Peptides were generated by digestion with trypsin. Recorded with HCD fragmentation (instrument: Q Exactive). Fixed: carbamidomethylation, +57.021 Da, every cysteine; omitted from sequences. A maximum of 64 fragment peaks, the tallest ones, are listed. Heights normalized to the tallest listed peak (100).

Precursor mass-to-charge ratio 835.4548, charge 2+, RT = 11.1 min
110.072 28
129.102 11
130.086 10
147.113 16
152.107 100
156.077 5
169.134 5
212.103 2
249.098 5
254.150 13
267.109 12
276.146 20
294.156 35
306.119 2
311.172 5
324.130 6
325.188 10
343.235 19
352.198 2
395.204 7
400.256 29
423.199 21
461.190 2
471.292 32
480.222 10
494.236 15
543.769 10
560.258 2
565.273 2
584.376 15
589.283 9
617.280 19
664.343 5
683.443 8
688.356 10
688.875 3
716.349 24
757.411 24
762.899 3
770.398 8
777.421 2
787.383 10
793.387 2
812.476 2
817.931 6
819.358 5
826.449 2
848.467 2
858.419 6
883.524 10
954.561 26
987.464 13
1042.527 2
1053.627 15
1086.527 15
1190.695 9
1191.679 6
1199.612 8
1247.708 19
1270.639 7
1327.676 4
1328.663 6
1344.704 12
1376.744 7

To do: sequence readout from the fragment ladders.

For precursor m/z 835.4548 and charge 2+: neutral mass 1668.895 Da.

y series, C-terminal residue first, counted from water plus a proton (19.018):
y1 147.113: +128.095 = K
y 343.235: +196.122 = a gap that fits P + V (order open)
y 400.256: +57.021 = G
y 471.292: +71.036 = A
y 584.376: +113.084 = L/I
y 683.443: +99.067 = V
y 812.476: +129.033 = E
y 883.524: +71.048 = A
y 954.561: +71.037 = A
y 1053.627: +99.066 = V
y 1190.695: +137.068 = H
y 1247.708: +57.013 = G
y 1376.744: +129.036 = E
MH+ - last y ion: 293.16 = a gap that fits H + R (order open)

Take a proton (1.007) as the start and read the b series from the N-terminus:
b 294.156: +293.149 = a gap that fits H + R (order open)
b 423.199: +129.043 = E
b 480.222: +57.023 = G
b 617.280: +137.058 = H
b 716.349: +99.069 = V
b 787.383: +71.034 = A
b 858.419: +71.036 = A
b 987.464: +129.045 = E
b 1086.527: +99.063 = V
b 1199.612: +113.085 = L/I
b 1270.639: +71.027 = A
b 1327.676: +57.037 = G
Between the last b ion and the whole peptide (MH+ - H2O): 324.22 = a gap, not read here

What the steps support is {293.149}EGHVAAEVLAG{196.122}K; they leave the rest open. Leu and Ile weigh the same, so both are written L.

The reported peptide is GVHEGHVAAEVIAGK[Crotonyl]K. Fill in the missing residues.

293.149 Da is GVH, whose residues add up to 293.149.
196.122 Da is K[Crotonyl], whose residues add up to 196.121.
The whole peptide comes to 1668.895 Da, against 1668.895 measured.

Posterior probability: 99%
Fragment annotation:
mz,ion
147.113,y1
343.235,y2
400.256,y3
471.292,y4
584.376,y5
683.443,y6
812.476,y7
883.524,y8
954.561,y9
1053.627,y10
1190.695,y11
1247.708,y12
1376.744,y13
688.875,y13++
757.411,y14++
294.156,b3
423.199,b4
480.222,b5
617.280,b6
716.349,b7
787.383,b8
858.419,b9
987.464,b10
494.236,b10++
1086.527,b11
543.769,b11++
1199.612,b12
1270.639,b13
1327.676,b14
664.343,b14++
130.086,y1-NH3
276.146,b3-H2O
129.102,a2
395.204,a4
589.283,a6
688.356,a7
826.449,prec-H2O++
249.098,int(HE-H2O)
254.150,int(GK[Crotonyl])
267.109,int(HE)
306.119,int(HEG-H2O)
324.130,int(HEG)
325.188,int(AGK[Crotonyl])
461.190,int(HEGH)
110.072,immonium H